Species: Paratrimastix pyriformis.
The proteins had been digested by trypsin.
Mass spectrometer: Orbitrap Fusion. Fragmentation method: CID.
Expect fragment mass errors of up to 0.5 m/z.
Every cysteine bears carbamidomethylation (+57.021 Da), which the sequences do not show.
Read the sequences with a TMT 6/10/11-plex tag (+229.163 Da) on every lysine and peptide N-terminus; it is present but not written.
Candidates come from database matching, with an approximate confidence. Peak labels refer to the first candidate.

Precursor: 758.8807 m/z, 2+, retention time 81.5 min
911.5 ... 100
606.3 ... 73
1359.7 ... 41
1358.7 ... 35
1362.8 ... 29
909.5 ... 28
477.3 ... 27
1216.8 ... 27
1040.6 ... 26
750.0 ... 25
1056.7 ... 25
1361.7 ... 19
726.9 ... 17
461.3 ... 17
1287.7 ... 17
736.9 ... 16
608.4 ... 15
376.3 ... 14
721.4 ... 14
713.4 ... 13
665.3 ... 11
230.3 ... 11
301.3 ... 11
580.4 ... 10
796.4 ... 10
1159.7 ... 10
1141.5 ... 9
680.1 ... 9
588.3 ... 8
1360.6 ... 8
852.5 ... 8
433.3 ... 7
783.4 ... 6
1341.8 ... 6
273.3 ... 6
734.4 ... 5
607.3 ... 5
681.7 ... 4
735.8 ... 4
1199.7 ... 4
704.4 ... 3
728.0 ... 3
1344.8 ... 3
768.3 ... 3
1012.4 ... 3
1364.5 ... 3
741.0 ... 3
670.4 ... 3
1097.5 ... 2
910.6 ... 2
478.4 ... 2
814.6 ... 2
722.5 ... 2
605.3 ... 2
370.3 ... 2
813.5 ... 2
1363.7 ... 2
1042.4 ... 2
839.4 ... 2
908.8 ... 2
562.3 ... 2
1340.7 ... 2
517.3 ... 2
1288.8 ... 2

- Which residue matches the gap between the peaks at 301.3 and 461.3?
  It works out to 160.0, which fits cysteine (C) with carbamidomethylation (residue mass 160.0).

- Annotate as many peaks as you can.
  {"y1": 376.3, "y2": 477.3, "y3": 606.3, "y4": 721.4, "y5": 852.5, "y6": 909.5, "y7": 1056.7, "y8": 1216.8, "b1": 301.3, "b2": 461.3, "b3": 608.4, "b4": 665.3, "b5": 796.4, "b6": 911.5, "b7": 1040.6, "b8": 1141.5, "y3-18": 588.3, "y4-17": 704.4, "y8-17": 1199.7, "a1": 273.3, "a2": 433.3, "a3": 580.4, "a7": 1012.4, "prec-18(2+)": 750.0, "y2 M+1": 478.4, "y3 M+1": 607.3, "y4 M+1": 722.5, "y6 M+1": 910.6}

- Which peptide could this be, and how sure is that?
  * ACFGMDETK [99%]

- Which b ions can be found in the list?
  b1, b2, b3, b4, b5, b6, b7 and b8.